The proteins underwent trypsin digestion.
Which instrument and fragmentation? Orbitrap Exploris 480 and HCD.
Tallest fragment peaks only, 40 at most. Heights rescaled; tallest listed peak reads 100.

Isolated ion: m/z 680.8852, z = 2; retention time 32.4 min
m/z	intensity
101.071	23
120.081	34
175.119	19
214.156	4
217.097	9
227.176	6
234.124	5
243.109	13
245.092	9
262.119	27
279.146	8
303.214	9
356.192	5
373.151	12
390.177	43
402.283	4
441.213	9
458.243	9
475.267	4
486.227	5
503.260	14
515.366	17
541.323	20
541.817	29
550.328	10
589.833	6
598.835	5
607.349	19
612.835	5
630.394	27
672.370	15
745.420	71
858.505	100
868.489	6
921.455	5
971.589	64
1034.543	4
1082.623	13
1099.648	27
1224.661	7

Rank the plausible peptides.
FNQLIDDLVKR
Confidence: 99%

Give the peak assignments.
858.505	y7
745.420	y6
971.589	y8
390.177	b3
120.081	immonium F
541.817	y9-NH3^2
262.119	b2
630.394	y5
1099.648	y9
101.071	immonium Q
541.323	y9-H2O^2
175.119	y1
607.349	y10^2
515.366	y4
672.370	prec-NH3^2
503.260	b4
243.109	NQ internal
1082.623	y9-NH3
373.151	b3-NH3
550.328	y9^2
245.092	b2-NH3
303.214	y2
227.176	LI internal
234.124	a2
356.192	NQL internal
598.835	y10-NH3^2
475.267	a4
402.283	y3

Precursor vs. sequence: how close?
m/z calculated: 680.8828. Resulting error: +3.5 ppm.

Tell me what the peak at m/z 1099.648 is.
For m/z 1099.648, the assignment is y9: the last 9 residues (QLIDDLVKR), charge 1+.